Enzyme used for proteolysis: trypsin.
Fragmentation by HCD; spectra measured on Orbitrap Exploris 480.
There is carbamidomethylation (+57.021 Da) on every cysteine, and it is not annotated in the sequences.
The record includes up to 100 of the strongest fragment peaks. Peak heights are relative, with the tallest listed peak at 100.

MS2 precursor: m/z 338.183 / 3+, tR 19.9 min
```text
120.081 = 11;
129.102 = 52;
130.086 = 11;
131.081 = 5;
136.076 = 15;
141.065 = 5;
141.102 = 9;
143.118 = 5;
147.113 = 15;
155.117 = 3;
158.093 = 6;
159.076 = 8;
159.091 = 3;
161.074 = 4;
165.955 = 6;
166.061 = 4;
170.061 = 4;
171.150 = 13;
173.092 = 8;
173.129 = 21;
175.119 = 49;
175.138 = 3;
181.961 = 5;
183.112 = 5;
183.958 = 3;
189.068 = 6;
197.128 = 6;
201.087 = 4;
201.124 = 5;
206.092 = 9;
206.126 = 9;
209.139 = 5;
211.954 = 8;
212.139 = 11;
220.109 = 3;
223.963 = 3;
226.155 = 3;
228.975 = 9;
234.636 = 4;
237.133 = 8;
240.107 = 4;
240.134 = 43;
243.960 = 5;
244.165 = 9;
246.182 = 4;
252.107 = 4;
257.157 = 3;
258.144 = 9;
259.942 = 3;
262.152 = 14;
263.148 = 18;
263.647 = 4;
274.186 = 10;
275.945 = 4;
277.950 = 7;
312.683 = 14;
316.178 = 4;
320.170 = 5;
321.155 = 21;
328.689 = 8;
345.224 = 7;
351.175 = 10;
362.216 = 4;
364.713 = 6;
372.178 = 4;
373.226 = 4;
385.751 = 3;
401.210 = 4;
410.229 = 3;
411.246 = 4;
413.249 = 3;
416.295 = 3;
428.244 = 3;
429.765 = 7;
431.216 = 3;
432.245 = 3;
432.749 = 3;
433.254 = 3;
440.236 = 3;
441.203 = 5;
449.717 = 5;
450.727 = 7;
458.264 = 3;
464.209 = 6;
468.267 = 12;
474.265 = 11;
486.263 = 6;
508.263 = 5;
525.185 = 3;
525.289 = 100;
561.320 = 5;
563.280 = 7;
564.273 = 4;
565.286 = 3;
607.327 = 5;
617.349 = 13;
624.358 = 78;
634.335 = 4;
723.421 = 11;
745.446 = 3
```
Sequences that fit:
1. MGTVVGGHVR: 99%
Calculated monoisotopic mass: 1011.5284 Da; Explained intensity: 44%; Bonds covered: 8 of 9; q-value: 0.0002; Neutral mass: 1011.527 Da; Residues whose order the peaks leave open: M1-G2
Interpreted peaks: y1-NH3 (158.093), a2 (161.074), y1 (175.119), b2 (189.068), y3^2 (206.126), y4^2 (234.636), int. GTV-H2O (240.134), int. GGH (252.107), y2-NH3 (257.157), int. GTV (258.144), y5^2 (263.148), y2 (274.186), y6^2 (312.683), int. VGGH (351.175), y7^2 (362.216), y3 (411.246), y9-H2O^2 (432.245), y9-H2O^2 M+1 (432.749), y9-H2O^2 M+2 (433.254), y4 (468.267), y5-NH3 (508.263), y5 (525.289), y6-NH3 (607.327), y6 (624.358), y7 (723.421)